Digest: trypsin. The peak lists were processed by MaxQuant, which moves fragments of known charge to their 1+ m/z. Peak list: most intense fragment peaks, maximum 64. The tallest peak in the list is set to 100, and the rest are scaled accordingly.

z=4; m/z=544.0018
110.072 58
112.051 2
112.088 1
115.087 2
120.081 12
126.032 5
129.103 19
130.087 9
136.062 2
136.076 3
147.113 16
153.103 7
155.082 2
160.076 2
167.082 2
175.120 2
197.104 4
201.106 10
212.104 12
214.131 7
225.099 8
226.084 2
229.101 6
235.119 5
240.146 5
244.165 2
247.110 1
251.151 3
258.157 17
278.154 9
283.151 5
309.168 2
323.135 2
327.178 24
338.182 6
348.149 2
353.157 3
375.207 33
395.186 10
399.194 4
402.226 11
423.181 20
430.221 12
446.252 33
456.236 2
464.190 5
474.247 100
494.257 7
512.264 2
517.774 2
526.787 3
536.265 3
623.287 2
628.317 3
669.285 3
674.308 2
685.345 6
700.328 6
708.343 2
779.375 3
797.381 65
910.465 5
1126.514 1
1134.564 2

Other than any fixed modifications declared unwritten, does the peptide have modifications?
Yes. Mods: phosphorylation on S3.

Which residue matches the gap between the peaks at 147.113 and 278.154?
Spacing 131.041 -> methionine (M), residue mass 131.040.

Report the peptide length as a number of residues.
Residue count: 18.

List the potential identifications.
RTS[Phospho]FPNQQSHLPGMHPMK
Est. probability: 90%
Lower-ranked matches: RT[Phospho]SFPNQQSHLPGMHPMK [5%]
Same sequence; the site is what is uncertain.

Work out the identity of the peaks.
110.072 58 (Imm-H)
112.051 2 (n/a)
112.088 1 (Imm-R-NH3)
115.087 2 (n/a)
120.081 12 (Imm-F)
126.032 5 (n/a)
129.103 19 (y_1-H2O)
130.087 9 (y_1-NH3)
136.062 2 (n/a)
136.076 3 (n/a)
147.113 16 (y_1)
153.103 7 (n/a)
155.082 2 (internal PG)
160.076 2 (n/a)
167.082 2 (n/a)
175.120 2 (n/a)
197.104 4 (internal SH-CO)
201.106 10 (internal PM-CO)
212.104 12 (internal PN)
214.131 7 (n/a)
225.099 8 (internal SH)
226.084 2 (n/a)
229.101 6 (internal PM)
235.119 5 (internal HP)
240.146 5 (b_2-H2O)
244.165 2 (n/a)
247.110 1 (n/a)
251.151 3 (internal HL)
258.157 17 (b_2)
278.154 9 (y_2)
283.151 5 (n/a)
309.168 2 (n/a)
323.135 2 (n/a)
327.178 24 (b_3-H3PO4)
338.182 6 (internal SHL)
348.149 2 (n/a)
353.157 3 (internal QSH)
375.207 33 (y_3)
395.186 10 (n/a)
399.194 4 (y_7²⁺)
402.226 11 (n/a)
423.181 20 (internal PGMH)
430.221 12 (n/a)
446.252 33 (n/a)
456.236 2 (n/a)
464.190 5 (n/a)
474.247 100 (b_4-H3PO4)
494.257 7 (y_4-H2O)
512.264 2 (y_4)
517.774 2 (n/a)
526.787 3 (n/a)
536.265 3 (n/a)
623.287 2 (n/a)
628.317 3 (n/a)
669.285 3 (n/a)
674.308 2 (n/a)
685.345 6 (b_6-H3PO4)
700.328 6 (y_6)
708.343 2 (n/a)
779.375 3 (n/a)
797.381 65 (y_7)
910.465 5 (y_8)
1126.514 1 (n/a)
1134.564 2 (y_10)

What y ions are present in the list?
y1, y2, y3, y4, y6, y7, y8 and y10.

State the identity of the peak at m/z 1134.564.
m/z 1134.564 corresponds to y_10, i.e. the last 10 residues (SHLPGMHPMK), charge 1+.